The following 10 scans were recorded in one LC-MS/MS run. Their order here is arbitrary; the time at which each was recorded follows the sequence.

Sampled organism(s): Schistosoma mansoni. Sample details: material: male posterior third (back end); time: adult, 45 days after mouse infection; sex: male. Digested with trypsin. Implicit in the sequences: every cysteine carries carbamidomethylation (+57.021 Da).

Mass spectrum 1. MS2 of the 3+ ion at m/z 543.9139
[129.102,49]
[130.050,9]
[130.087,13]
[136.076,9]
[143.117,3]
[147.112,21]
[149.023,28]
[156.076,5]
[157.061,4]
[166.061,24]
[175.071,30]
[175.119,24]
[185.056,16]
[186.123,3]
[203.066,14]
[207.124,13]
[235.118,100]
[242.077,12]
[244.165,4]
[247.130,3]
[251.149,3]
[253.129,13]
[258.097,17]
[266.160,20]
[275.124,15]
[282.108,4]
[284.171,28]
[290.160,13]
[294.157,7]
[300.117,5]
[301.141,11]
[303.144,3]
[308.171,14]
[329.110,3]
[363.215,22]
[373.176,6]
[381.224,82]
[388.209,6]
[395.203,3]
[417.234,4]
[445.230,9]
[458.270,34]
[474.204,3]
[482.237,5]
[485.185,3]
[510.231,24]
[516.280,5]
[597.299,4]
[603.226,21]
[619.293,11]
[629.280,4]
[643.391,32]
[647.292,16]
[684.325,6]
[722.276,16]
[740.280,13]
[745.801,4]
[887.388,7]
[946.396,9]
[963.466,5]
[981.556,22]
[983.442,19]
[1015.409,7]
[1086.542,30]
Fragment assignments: y(1)-18 129.102, y(1)-17 130.087, y(1) 147.112, a(2) 175.071, b(2)-18 185.056, b(2) 203.066, b(3)-18 242.077, y(2)-18 266.160, PSD-18 internal 282.108, y(2) 284.171, PSD internal 300.117, GLH internal 308.171, y(3)-18 363.215, y(3) 381.224, LHH internal 388.209, SGLH internal 395.203, GLHH internal 445.230, a(5) 482.237, b(5) 510.231, y(5) 597.299, PSDSTD internal 603.226, a(6) 619.293, y(11)(2+) 629.280, b(6) 647.292, y(6) 684.325, b(9) 946.396, y(9) 983.442
Possible identities: {"DSGLHHPSDSTDPHK": "99%"}
Retention time: 13.0 min

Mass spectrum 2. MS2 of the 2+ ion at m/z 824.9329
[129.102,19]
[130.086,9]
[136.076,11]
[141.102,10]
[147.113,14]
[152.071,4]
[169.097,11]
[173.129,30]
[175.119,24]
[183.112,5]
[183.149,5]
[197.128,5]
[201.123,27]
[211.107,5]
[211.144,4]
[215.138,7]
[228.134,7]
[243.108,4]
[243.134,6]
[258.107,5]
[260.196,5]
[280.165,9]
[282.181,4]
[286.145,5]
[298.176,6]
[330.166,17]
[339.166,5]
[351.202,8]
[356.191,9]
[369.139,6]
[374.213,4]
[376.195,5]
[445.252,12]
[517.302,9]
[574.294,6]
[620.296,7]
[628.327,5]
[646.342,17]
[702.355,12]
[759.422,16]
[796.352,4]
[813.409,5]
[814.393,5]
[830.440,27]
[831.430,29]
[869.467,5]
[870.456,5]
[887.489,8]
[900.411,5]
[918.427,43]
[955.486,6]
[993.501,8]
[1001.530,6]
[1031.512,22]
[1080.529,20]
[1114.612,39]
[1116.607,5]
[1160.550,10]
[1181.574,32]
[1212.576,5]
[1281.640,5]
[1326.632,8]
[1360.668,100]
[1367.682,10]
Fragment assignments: imm Y 136.076, a(2) 141.102, b(2) 169.097, y(1) 175.119, PLS-18 internal 280.165, b(3) 282.181, PLS internal 298.176, b(4)-18 351.202, y(5) 620.296, y(7)-17 813.409, y(7) 830.440, y(8) 993.501, y(9) 1080.529, y(10) 1181.574, y(12) 1367.682
Possible identities: {"APLSVTSYPIGHNHR": "99%"}
Retention time: 48.3 min

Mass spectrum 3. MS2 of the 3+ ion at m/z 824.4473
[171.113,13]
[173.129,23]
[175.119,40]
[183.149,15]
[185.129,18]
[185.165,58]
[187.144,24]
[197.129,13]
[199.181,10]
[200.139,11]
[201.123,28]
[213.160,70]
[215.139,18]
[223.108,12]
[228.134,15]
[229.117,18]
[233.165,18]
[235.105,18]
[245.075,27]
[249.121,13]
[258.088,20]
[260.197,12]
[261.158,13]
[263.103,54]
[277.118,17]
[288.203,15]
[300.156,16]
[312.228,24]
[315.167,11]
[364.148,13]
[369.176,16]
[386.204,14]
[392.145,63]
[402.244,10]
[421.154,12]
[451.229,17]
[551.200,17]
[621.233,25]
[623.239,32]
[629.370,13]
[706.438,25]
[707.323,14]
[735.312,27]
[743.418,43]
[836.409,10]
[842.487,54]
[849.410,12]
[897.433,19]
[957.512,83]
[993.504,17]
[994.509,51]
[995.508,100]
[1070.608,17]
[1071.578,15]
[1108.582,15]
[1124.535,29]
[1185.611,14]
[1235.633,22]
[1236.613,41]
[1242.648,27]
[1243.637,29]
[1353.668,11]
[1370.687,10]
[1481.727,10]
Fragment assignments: y(1) 175.119, a(2) 185.165, b(2) 213.160, y(2) 288.203, b(3) 312.228, SNL internal 315.167, IASN internal 386.204, y(3) 402.244, y(5) 629.370, y(6) 743.418, y(7) 842.487, y(8) 957.512, y(9) 1070.608, y(10) 1185.611, y(11) 1242.648, y(12)-17 1353.668, y(12) 1370.687, y(13)-17 1481.727
Possible identities: {"VIVIASNLYQQGDIDVNNLNLR": "99%"}
Retention time: 167.7 min

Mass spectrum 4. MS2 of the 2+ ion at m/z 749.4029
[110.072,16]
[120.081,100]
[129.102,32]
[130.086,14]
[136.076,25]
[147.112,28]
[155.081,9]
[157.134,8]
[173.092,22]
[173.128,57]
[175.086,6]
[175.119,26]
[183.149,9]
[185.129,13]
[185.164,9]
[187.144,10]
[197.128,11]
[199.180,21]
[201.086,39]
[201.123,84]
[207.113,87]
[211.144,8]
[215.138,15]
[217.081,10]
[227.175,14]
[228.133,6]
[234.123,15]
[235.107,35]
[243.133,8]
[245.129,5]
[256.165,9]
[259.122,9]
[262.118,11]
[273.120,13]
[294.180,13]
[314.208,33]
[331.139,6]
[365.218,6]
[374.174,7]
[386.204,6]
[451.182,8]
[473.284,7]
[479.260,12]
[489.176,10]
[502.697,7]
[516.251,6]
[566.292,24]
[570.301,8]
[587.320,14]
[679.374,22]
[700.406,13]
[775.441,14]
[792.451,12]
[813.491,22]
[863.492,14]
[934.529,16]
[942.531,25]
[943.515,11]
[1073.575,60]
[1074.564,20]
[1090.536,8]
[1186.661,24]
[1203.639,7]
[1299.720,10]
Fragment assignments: imm F 120.081, y(1)-18 129.102, y(1)-17 130.086, y(1) 147.112, a(2) 207.113, b(2) 235.107, LAA internal 256.165, SNA internal 273.120, y(2) 294.180, ILS internal 314.208, y(3) 365.218, LSNA internal 386.204, b(4) 451.182, y(4) 479.260, y(5) 566.292, y(6) 679.374, y(7)-17 775.441, y(7) 792.451, y(8) 863.492, y(9) 934.529
Possible identities: {"SFTDLAAILSNAFK": "99%"}
Retention time: 200.9 min

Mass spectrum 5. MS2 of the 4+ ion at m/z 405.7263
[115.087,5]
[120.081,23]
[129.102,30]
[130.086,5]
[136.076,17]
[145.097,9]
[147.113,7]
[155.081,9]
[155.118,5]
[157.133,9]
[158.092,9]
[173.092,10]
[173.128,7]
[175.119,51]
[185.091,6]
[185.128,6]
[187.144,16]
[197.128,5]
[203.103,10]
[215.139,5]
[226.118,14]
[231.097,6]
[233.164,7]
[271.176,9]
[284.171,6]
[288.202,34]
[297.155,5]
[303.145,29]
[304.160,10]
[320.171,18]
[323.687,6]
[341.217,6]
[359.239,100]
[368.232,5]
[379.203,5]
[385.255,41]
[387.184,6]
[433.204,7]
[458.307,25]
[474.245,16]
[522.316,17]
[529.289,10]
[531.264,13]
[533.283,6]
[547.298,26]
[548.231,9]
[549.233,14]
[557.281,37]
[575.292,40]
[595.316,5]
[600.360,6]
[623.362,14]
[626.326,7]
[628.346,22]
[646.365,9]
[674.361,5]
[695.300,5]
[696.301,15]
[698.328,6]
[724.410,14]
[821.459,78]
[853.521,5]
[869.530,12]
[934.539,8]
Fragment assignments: a(2) 145.097, b(2)-18 155.081, y(1)-17 158.092, b(2) 173.092, y(1) 175.119, y(2)-17 271.176, y(2) 288.202, y(3)-17 368.232, y(3) 385.255, y(4) 522.316, y(5) 623.362, y(6) 724.410, y(7) 821.459, y(8) 934.539
Possible identities: {"ATEAANKLPTTHPIR": "99%"}
Retention time: 29.3 min

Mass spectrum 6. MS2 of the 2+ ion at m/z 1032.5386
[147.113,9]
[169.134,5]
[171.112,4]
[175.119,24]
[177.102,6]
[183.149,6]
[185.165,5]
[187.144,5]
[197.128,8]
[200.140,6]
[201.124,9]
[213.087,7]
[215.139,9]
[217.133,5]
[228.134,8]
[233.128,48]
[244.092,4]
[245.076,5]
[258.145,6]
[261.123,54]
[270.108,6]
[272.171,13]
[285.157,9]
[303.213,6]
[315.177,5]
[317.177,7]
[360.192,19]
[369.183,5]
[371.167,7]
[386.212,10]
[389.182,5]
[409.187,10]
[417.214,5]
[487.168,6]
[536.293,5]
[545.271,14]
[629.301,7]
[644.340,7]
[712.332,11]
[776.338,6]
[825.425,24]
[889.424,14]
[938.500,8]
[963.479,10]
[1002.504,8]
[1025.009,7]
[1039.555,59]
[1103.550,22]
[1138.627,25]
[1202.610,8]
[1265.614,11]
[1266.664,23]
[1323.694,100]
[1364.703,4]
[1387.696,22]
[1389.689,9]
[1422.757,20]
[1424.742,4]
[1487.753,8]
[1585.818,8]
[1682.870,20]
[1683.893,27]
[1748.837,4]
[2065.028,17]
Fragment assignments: y(1) 175.119, a(2) 177.102, y(2) 272.171, y(3)-17 369.183, y(3) 386.212, y(5) 629.301, y(6) 776.338, y(14)(2+) 825.425, y(7) 889.424, y(8)-64 938.500, y(8) 1002.504, y(9)-64 1039.555, y(9) 1103.550, y(10)-64 1138.627, y(10) 1202.610, y(12)-64 1323.694, y(12) 1387.696
Possible identities: {"GFIPYVGQVTIIM(+15.99)NENPR": "90%"}
Retention time: 152.0 min

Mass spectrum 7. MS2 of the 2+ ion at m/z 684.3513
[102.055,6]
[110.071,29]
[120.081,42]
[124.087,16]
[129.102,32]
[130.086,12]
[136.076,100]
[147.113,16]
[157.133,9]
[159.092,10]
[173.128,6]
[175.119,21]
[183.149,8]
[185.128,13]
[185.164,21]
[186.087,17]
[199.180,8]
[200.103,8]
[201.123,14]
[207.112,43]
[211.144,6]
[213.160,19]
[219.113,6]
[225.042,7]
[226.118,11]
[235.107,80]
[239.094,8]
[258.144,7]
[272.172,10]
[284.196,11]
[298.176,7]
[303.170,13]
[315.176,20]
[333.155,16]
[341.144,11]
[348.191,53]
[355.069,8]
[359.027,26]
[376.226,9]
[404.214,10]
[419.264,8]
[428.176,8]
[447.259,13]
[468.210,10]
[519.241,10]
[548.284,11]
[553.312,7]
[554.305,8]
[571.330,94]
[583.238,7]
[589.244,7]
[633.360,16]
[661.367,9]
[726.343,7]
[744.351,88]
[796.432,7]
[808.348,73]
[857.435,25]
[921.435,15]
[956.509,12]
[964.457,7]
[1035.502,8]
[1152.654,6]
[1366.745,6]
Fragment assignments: y(1)-18 129.102, y(1)-17 130.086, imm Y 136.076, y(1) 147.113, a(2) 207.112, b(2) 235.107, AIV internal 284.196, PQD internal 341.144, b(3) 348.191, y(4)-64 404.214, a(4) 419.264, PQDS internal 428.176, b(4) 447.259, y(4) 468.210, y(5)-64 519.241, y(5) 583.238, y(7)-64 744.351, y(7) 808.348, y(8)-64 857.435, y(8) 921.435
Possible identities: {"YAIVLPQDSSM(+15.99)K": "90%"}
Retention time: 77.5 min

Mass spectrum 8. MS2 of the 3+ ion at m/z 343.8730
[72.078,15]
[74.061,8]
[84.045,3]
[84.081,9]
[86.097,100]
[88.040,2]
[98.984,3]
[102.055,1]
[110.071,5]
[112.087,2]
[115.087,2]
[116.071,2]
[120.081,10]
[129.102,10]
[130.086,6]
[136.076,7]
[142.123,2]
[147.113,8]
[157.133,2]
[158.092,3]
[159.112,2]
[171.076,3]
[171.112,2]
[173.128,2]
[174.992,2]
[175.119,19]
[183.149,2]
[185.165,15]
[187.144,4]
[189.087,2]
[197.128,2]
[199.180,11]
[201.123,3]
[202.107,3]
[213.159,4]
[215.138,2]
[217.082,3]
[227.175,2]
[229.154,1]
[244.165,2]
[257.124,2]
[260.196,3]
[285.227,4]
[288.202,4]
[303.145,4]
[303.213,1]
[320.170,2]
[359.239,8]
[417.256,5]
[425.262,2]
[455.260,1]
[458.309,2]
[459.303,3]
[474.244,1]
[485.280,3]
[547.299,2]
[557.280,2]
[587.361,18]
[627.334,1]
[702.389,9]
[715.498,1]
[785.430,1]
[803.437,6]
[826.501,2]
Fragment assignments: imm T 74.061, imm K-17 84.081, imm L/I 86.097, imm D 88.040, imm R-17 112.087, y(1)-17 158.092, GL internal 171.112, y(1) 175.119, LT-28 internal 187.144, TD-28 internal 189.087, LT-18 internal 197.128, a(2) 199.180, LT internal 215.138, TD internal 217.082, b(2) 227.175, y(2) 303.213, y(3) 417.256, y(5) 587.361, y(6) 702.389, y(7)-18 785.430, y(7) 803.437
Possible identities: {"LLTDGLNKR": "99%"}
Retention time: 33.1 min

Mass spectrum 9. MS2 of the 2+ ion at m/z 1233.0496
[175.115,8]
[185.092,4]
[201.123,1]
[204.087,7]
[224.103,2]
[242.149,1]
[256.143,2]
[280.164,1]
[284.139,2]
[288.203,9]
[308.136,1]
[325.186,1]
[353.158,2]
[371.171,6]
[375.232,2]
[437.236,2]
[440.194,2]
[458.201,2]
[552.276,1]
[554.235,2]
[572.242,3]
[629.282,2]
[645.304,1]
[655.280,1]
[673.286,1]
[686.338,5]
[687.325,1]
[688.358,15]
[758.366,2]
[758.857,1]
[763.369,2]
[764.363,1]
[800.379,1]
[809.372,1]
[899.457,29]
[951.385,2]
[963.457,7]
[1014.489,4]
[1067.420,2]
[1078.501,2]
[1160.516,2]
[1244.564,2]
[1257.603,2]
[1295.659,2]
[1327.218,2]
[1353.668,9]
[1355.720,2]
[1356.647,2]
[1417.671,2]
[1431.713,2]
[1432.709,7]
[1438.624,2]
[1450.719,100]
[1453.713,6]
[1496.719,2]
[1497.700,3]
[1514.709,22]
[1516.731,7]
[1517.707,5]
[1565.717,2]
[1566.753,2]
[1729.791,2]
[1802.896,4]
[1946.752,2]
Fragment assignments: b(2) 185.092, y(2) 288.203, b(3)-18 353.158, b(3) 371.171, y(3) 375.232, PPLE internal 437.236, b(4)-18 440.194, b(4) 458.201, b(5)-18 554.235, b(5) 572.242, b(6)-18 655.280, b(6) 673.286, y(6) 688.358, y(9)-64 899.457, b(8) 951.385, y(9) 963.457, y(10)-64 1014.489, y(10) 1078.501, y(13)-64 1353.668, y(13) 1417.671, y(14)-64 1450.719, y(14)-18 1496.719, y(14)-17 1497.700, y(14) 1514.709
Possible identities: {"SPWSNTYDPPLEDGAM(+15.99)PSESLR": "99%"}
Retention time: 123.5 min

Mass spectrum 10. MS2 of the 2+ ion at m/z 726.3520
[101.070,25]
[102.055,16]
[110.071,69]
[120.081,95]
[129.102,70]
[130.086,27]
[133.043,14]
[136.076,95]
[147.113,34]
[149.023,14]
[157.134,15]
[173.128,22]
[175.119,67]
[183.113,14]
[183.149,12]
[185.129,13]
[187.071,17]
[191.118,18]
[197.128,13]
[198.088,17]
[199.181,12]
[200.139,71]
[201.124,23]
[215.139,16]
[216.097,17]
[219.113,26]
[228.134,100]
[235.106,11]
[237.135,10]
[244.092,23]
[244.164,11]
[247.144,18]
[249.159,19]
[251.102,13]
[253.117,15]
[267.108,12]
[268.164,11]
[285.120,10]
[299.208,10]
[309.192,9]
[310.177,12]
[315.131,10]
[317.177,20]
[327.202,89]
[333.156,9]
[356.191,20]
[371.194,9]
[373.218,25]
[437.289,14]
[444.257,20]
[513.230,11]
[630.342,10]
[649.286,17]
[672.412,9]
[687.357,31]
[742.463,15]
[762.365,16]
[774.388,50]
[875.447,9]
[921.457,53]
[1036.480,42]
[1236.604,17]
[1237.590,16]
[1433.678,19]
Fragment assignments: a(1) 101.070, imm F 120.081, y(1) 175.119, b(2)-18 198.088, b(2) 216.097, b(3)-18 285.120, y(3)-17 356.191, y(3) 373.218, y(4) 444.257, b(5)-18 513.230, y(5) 630.342, y(6) 687.357, y(7) 774.388, y(8) 921.457, y(9) 1036.480, y(11) 1236.604
Possible identities: {"QSSLDFSGWAPTR": "99%"}
Retention time: 113.8 min